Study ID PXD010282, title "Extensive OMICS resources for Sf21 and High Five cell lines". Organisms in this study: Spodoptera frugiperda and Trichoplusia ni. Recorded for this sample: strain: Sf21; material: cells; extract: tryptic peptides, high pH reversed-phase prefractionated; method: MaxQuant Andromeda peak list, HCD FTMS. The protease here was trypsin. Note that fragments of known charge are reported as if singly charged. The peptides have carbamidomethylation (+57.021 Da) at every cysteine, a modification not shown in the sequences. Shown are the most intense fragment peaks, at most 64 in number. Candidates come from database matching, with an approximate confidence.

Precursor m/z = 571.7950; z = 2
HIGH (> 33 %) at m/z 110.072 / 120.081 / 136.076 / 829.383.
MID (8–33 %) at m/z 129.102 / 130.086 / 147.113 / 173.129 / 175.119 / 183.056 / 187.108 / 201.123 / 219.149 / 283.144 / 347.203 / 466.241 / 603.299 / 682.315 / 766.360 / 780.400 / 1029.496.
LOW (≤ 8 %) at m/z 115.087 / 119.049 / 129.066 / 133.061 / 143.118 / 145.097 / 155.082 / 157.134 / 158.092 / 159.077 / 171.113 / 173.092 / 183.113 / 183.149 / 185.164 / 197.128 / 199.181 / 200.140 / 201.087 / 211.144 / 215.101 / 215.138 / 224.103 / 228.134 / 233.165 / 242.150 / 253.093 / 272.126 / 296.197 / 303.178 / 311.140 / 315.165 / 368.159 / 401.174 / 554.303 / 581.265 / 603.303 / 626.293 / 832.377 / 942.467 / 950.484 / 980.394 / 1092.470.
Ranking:
  LSLFTYNER - very high, 99%
Precursor error: -1.2 ppm
Explained intensity: 48%
Bond coverage: 6 of 8
Measured neutral mass: 1141.575 Da
Stretches of unproven order: Y6-E8
Explained peaks: 120.08 imm(F), 136.08 imm(Y), 158.09 y1-NH3, 173.13 a2, 175.12 y1, 183.11 b2-H2O, 201.12 b2, 296.20 b3-H2O, 401.17 y3-NH3, 581.27 y4, 682.32 y5, 829.38 y6, 942.47 y7, 1029.50 y8